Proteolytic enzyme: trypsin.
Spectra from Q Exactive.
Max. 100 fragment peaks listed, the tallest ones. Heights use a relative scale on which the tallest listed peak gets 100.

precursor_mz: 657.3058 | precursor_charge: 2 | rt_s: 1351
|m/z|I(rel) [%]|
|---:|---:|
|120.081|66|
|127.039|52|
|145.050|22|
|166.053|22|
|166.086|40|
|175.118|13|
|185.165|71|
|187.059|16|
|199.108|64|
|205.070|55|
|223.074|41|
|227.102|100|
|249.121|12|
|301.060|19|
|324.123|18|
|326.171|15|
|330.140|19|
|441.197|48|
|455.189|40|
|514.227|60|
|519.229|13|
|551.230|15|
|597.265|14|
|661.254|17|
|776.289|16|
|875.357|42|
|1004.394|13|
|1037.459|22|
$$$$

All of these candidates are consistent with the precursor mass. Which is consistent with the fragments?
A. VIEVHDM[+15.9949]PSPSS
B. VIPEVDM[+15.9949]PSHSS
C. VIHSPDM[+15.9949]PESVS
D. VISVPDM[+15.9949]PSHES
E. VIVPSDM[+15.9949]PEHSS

Answer: B
Number of matched b and y ions: 1 for A, 7 for B, 1 for C, 1 for D and 2 for E.

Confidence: 99%
Peak assignments:
m/z 330.14: y3
m/z 514.23: y5
m/z 661.25: y6
m/z 776.29: y7
m/z 875.36: y8
m/z 1004.39: y9
m/z 551.23: y10(2+)
m/z 597.27: y6-CH4SO
m/z 1037.46: y10-CH4SO
m/z 519.23: y10-CH4SO(2+)
m/z 185.17: a2
m/z 326.17: int(PEV)
m/z 441.20: int(PEVD)